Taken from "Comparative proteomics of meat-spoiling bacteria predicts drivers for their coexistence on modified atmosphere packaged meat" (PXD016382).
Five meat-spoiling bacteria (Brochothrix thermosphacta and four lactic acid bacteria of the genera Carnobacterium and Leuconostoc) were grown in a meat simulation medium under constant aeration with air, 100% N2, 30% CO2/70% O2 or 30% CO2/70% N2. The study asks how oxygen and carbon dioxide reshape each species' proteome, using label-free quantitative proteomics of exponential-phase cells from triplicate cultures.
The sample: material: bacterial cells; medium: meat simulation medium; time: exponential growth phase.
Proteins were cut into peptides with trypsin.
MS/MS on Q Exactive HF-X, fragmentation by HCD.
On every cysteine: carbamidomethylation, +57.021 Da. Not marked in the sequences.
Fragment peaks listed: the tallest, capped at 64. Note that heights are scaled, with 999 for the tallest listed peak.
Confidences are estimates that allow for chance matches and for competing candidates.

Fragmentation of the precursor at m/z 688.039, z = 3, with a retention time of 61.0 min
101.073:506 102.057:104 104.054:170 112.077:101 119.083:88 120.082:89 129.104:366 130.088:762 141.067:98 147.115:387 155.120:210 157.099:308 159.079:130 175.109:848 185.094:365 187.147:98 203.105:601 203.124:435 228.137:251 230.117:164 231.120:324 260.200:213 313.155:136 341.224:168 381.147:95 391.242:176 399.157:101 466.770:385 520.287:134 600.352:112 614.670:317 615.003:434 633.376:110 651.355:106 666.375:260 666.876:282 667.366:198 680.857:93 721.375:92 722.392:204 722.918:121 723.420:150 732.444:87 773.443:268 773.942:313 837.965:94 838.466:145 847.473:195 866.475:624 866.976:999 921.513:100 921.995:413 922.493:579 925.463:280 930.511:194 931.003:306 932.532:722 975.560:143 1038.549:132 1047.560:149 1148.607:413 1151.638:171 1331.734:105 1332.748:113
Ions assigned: y1 +K (147.12) | y2 +I (260.20) | y3 +M (391.24) | y4 +E (520.29) | y5 +I (633.38) | y6 +V (732.44) | y7 +D (847.47) | y8 +K (975.56) | y11 +DQL (1331.73) | y11++ (666.38) | y12++ +I (722.92) | y13++ +T (773.44) | y14++ +E (837.97) | y15++ +G (866.48) | y16++ +Q (930.51) | b2 +TT (203.11) | y1-H2O (129.10) | y1-NH3 (130.09) | y10-NH3++ (600.35) | y16-NH3++ (922.00) | b2-H2O (185.09) | b3-H2O (313.16) | a2 (175.11) | imm. Q (101.07) | imm. E (102.06) | imm. M (104.05) | y11++ isotope (666.88) | y12++ isotope (723.42) | y13++ isotope (773.94) | y14++ isotope (838.47) | y15++ isotope (866.98) | y16-NH3++ isotope (922.49) | y11 isotope (1332.75)
Candidate peptides:
#1 TTQGETIDQLKDVIEMIK, almost certain, 99%
Chemical formula: C88H152N22O32S | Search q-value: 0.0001 | Stretches of unproven order: D8-L10